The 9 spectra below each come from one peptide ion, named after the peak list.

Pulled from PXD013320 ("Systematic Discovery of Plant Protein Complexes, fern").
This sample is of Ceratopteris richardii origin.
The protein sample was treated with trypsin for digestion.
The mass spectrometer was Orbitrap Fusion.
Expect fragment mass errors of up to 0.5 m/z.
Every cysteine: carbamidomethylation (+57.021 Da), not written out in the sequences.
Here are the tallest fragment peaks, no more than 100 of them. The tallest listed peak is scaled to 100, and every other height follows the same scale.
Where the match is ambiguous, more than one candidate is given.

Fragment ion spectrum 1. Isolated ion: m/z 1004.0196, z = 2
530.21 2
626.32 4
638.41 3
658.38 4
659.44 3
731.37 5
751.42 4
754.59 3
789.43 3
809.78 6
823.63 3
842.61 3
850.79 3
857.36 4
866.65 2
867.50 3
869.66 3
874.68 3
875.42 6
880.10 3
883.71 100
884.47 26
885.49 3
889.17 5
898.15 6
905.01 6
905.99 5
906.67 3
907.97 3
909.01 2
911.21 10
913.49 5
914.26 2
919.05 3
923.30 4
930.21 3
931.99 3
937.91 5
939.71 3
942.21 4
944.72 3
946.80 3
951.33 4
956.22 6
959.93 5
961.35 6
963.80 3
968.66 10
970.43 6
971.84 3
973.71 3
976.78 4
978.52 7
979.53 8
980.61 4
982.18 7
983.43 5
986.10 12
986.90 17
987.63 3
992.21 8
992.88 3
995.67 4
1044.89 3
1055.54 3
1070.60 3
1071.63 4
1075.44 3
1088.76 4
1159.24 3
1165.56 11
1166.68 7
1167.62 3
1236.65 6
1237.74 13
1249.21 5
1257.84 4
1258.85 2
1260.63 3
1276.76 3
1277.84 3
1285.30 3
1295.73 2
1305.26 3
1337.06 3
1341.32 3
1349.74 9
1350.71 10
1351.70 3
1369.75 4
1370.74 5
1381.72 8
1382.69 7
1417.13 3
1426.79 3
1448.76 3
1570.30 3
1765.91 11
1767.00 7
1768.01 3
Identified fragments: 883.71: y16++, 1165.56: y10+, 1765.91: y16+, 1349.74: y12+, 979.53: y9+, 1166.68: y10+ 13C, 1767.00: y16+ 13C, 1236.65: y11+, 658.38: b6+, 751.42: y7+, 980.61: y9+ 13C, 1369.75: b12+, 1426.79: b13+, 842.61: b8+, 1448.76: y13+, 638.41: y6+
Peptide matches:
* LQPGYVIAWNNLGAAYEK	99%
Mods: none
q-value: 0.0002
Organism: Ceratopteris richardii
Neutral mass: 2006.025 Da
Order not shown by the fragments: L1-Q2, P3-Y5, A14-K18

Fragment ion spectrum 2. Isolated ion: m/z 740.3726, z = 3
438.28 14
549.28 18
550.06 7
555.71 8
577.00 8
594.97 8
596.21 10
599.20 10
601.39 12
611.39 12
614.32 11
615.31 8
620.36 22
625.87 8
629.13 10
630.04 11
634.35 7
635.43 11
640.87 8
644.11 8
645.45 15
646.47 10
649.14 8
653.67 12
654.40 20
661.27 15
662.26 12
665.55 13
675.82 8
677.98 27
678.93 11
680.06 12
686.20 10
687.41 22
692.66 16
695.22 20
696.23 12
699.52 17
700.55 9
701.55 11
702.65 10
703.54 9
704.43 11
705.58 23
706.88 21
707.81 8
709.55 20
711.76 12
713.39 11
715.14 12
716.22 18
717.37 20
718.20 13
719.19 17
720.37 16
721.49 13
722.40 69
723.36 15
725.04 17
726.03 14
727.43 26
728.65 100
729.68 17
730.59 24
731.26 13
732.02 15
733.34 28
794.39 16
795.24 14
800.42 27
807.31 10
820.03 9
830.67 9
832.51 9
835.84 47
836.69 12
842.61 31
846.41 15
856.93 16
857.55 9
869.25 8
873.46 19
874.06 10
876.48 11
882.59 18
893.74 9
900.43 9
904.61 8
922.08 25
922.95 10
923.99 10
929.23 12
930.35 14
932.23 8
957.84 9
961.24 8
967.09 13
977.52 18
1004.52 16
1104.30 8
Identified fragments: 835.84: b18++, 733.34: y7+, 687.41: b15++, 620.36: y6+, 549.28: y5+, 1004.52: y10+, 846.41: y8+, 614.32: b7+, 900.43: b10+
Peptide matches:
* AVATISAGNDDSIGTLIADATDK	90%
Mods: none
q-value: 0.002
Organism: Ceratopteris richardii
Neutral mass: 2218.096 Da
Order not shown by the fragments: A1-A7, G8-D10, D11-I13, G14-T15, D19-K23

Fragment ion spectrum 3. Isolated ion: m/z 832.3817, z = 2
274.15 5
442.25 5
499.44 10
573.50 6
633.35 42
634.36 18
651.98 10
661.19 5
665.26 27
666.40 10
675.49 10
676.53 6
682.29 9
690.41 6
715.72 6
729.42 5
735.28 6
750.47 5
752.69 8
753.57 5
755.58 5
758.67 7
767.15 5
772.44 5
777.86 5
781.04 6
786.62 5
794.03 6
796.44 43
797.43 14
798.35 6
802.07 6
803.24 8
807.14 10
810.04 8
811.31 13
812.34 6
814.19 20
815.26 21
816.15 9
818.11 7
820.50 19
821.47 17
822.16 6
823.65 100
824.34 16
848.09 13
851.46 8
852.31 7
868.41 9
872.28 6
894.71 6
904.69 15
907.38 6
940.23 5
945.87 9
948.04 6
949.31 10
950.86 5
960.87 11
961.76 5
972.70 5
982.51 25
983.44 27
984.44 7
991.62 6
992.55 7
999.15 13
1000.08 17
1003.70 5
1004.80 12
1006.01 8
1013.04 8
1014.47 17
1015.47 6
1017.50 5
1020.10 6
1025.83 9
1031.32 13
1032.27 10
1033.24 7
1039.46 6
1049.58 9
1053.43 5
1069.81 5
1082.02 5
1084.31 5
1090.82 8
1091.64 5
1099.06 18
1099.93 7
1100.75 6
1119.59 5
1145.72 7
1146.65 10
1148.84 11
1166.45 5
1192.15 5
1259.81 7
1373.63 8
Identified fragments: 823.65: p-H2O++, 796.44: y6+, 633.35: y5+, 665.26: b5-NH3+, 982.51: y7+, 634.36: y5+ 13C, 1014.47: b7-NH3+, 797.43: y6+ 13C, 1031.32: b7+, 666.40: b5-NH3+ 13C, 1032.27: b7+ 13C, 682.29: b5+, 868.41: b6+, 851.46: b6-NH3+, 1373.63: b10-NH3+, 1015.47: b7-NH3+ 13C, 274.15: y2+
Peptide matches:
* QEFNYWYPFDVR	99%
Mods: none
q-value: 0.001
Organism: Ceratopteris richardii
Neutral mass: 1662.749 Da
Order not shown by the fragments: Q1-Y5, P8-D10, V11-R12

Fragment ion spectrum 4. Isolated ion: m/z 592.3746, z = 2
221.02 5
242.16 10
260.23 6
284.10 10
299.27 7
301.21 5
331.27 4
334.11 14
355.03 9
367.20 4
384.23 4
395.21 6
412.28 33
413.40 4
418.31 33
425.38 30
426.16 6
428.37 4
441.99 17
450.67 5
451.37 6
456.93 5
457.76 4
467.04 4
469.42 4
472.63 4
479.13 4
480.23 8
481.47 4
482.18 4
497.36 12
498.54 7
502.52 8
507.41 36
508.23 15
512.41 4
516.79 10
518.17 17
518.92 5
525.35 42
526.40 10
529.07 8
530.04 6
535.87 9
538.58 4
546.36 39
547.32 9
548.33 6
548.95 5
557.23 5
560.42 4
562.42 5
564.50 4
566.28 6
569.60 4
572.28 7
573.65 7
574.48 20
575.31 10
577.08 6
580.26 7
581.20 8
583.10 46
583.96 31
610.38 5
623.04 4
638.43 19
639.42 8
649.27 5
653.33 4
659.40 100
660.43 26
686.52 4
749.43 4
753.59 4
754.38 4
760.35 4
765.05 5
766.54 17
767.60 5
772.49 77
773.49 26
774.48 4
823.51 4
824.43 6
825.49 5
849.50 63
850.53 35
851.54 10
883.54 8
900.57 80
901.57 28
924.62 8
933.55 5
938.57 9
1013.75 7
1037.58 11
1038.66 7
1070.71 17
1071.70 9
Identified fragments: 659.40: y6+, 900.57: y8+, 772.49: y7+, 583.10: p-H2O++, 525.35: b5+, 546.36: y5+, 507.41: y9++, 412.28: b4+, 418.31: y4+, 901.57: y8+ 13C, 773.49: y7+ 13C, 660.43: y6+ 13C, 638.43: b6+, 441.99: y8-H2O++, 1070.71: y10+, 766.54: b7+, 497.36: a5+, 1037.58: b10+, 242.16: y2-H2O+, 526.40: b5+ 13C, 284.10: b3+, 547.32: y5+ 13C, 535.87: y10++, 1071.70: y10+ 13C, 924.62: b9+, 883.54: y8-NH3+, 639.42: b6+ 13C, 1038.66: b10+ 13C, 1013.75: y9+, 395.21: b4-NH3+, 260.23: y2+, 767.60: b7+ 13C, 413.40: b4+ 13C, 749.43: b7-NH3+, 331.27: y3+
Peptide matches:
* IGIQIIQSALK	99%
Mods: none
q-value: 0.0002
Organism: Ceratopteris richardii
Neutral mass: 1182.735 Da
Order not shown by the fragments: none

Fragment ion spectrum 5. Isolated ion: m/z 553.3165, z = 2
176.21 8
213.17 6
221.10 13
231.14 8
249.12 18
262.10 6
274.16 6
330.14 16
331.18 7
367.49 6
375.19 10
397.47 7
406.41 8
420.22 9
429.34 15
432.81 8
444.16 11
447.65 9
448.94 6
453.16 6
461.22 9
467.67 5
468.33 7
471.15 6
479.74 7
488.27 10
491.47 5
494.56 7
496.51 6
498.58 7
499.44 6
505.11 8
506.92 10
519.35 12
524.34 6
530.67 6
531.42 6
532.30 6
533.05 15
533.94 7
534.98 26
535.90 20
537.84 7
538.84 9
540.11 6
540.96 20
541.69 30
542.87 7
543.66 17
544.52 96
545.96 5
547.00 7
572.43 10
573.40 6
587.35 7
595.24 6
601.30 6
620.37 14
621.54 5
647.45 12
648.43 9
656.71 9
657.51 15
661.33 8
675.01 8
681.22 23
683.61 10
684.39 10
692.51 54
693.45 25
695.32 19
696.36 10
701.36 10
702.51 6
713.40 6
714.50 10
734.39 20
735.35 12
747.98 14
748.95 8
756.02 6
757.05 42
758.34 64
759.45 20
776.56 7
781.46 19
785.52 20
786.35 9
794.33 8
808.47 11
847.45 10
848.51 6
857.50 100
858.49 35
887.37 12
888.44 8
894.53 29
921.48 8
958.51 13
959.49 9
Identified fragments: 857.50: y8+, 544.52: p-H2O++, 758.34: y7+, 858.49: y8+ 13C, 759.45: y7+ 13C, 249.12: b2+, 330.14: b3-H2O+, 429.34: y8++, 221.10: a2+, 958.51: y9+, 519.35: b5+, 684.39: y6-NH3+, 488.27: y4+, 701.36: y6+, 375.19: y3+, 231.14: b2-H2O+, 587.35: y5+, 262.10: y2+, 713.40: b7-H2O+, 601.30: b6-NH3+
Peptide matches:
* FTVGNVLLDK	99%
Mods: none
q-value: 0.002
Neutral mass: 1104.618 Da
Order not shown by the fragments: D9-K10

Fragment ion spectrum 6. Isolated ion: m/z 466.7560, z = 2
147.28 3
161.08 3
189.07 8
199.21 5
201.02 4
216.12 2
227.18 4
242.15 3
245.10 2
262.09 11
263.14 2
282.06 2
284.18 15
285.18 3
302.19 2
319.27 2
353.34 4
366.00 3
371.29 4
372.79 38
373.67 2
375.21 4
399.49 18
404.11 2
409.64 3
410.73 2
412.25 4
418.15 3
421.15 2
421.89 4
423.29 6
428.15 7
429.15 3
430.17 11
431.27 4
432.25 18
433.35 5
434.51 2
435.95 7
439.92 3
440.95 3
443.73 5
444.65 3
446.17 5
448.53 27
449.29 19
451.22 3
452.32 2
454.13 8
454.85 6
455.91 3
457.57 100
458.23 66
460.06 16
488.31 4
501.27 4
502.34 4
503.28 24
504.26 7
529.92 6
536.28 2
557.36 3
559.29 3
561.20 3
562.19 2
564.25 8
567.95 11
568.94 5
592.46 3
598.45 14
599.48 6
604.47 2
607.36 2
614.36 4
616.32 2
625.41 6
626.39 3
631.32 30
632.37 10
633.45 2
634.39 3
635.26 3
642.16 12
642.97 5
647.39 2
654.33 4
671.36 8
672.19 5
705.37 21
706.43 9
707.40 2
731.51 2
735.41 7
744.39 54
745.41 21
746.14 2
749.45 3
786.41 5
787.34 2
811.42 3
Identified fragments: 457.57: p-H2O++, 744.39: y7+, 372.79: y7++, 631.32: y6+, 503.28: y5+, 745.41: y7+ 13C, 432.25: y4+, 284.18: b3-H2O+, 262.09: y2+, 430.17: b4+, 632.37: y6+ 13C, 671.36: b7+, 189.07: b2+, 504.26: y5+ 13C, 433.35: y4+ 13C, 786.41: b8+, 672.19: b7+ 13C, 501.27: b5+, 375.21: y3+, 412.25: b4-H2O+, 431.27: b4+ 13C, 654.33: b7-NH3+, 161.08: a2+, 245.10: y2-NH3+, 302.19: b3+, 787.34: b8+ 13C
Peptide matches:
* STLQAGIDK	99%
Mods: none
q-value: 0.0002
Organism: Ceratopteris richardii
Neutral mass: 931.497 Da
Order not shown by the fragments: S1-T2

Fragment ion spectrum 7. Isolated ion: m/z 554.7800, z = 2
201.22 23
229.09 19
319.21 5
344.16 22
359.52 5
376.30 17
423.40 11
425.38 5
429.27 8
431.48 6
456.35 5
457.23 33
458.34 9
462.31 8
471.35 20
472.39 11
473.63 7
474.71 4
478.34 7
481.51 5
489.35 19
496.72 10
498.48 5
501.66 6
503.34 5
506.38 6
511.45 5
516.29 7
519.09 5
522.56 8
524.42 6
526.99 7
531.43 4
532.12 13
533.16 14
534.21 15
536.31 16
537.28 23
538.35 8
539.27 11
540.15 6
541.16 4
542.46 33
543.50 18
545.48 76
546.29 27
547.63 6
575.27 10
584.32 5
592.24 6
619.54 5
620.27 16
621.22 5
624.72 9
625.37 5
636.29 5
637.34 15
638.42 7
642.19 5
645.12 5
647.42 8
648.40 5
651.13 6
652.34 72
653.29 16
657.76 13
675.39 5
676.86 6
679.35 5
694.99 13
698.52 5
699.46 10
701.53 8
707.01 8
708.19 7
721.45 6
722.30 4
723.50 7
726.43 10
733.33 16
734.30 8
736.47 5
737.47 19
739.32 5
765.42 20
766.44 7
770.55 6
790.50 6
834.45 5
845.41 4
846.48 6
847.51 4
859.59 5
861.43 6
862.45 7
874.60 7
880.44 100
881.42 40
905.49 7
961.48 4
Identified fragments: 880.44: y8+, 545.48: p-H2O++, 652.34: y6+, 881.42: y8+ 13C, 457.23: b4+, 201.22: a2+, 344.16: b3+, 765.42: y7+, 489.35: y5+, 229.09: b2+, 376.30: y4+, 733.33: b6+, 620.27: b5+, 653.29: y6+ 13C, 458.34: b4+ 13C, 734.30: b6+ 13C, 429.27: a4+, 766.44: y7+ 13C, 862.45: y8-H2O+, 905.49: b8+, 790.50: b7+, 621.22: b5+ 13C, 319.21: y3+
Peptide matches:
* DIDIYLGDGK	99%
Mods: none
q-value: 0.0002
Organism: Ceratopteris richardii
Neutral mass: 1107.545 Da
Order not shown by the fragments: D1-I2, G9-K10

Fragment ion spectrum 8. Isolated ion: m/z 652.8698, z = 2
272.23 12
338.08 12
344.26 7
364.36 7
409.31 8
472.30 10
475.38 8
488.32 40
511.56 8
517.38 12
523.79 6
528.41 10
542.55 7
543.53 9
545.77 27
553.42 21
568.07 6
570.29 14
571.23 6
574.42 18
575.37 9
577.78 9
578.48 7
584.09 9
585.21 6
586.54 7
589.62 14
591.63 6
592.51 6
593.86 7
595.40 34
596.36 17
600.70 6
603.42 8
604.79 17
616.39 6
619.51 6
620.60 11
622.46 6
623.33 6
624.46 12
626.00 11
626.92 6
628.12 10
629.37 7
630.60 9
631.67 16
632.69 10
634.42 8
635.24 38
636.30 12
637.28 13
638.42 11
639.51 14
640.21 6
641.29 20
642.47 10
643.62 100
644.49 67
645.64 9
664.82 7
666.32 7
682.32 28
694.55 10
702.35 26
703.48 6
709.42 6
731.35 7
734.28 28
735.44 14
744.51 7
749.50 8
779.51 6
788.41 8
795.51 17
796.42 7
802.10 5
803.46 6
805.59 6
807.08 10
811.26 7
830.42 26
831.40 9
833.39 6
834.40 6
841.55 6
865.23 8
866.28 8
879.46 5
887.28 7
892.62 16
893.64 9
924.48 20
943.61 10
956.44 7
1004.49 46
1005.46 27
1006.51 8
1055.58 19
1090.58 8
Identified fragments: 643.62: p-H2O++, 545.77: y10++, 702.35: y7+, 830.42: y8+, 574.42: y6+, 517.38: y5+, 943.61: y9+, 472.30: y9++, 831.40: y8+ 13C, 603.42: b5+, 1090.58: y10+, 788.41: b7+, 475.38: b4+, 731.35: b6+, 344.26: b3-H2O+
Peptide matches:
* LTFLQQGGTIAR	99%
Mods: none
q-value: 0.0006
Organism: Ceratopteris richardii
Neutral mass: 1303.725 Da
Order not shown by the fragments: L1-T2, G8-R12

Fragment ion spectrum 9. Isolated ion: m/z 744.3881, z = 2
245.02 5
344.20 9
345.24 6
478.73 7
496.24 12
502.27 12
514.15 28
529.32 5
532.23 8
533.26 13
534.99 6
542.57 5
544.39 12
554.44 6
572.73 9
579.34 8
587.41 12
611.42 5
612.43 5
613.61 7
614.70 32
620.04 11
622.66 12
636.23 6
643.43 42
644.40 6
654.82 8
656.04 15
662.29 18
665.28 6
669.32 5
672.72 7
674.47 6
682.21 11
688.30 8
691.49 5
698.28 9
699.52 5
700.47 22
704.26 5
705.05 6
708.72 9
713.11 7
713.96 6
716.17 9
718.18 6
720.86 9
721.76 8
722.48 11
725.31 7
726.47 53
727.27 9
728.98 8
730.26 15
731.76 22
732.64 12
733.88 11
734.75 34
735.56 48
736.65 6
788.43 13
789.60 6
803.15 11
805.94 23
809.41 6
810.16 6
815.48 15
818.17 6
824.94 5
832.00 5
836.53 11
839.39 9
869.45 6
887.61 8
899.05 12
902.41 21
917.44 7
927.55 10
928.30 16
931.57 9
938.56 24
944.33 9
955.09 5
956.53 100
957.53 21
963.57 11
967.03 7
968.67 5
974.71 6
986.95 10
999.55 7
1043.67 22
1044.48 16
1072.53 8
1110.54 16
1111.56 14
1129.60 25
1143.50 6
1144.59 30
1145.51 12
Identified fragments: 956.53: y10+, 735.56: p-H2O++, 1144.59: y12+, 938.56: y10-H2O+, 700.47: b7+, 1043.67: y11+, 957.53: y10+ 13C, 1044.48: y11+ 13C, 788.43: y8+, 622.66: y13++, 1145.51: y12+ 13C, 344.20: b3+, 532.23: b5+, 1072.53: b11+, 1143.50: b12+, 789.60: y8+ 13C, 529.32: y5+, 611.42: b6-H2O+, 245.02: b2+
Peptide matches:
* DEVTSPAGTTIAGLR	99%
Mods: none
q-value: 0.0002
Organism: Ceratopteris richardii
Neutral mass: 1486.762 Da
Order not shown by the fragments: D1-E2, P6-A7, G8-T10, G13-R15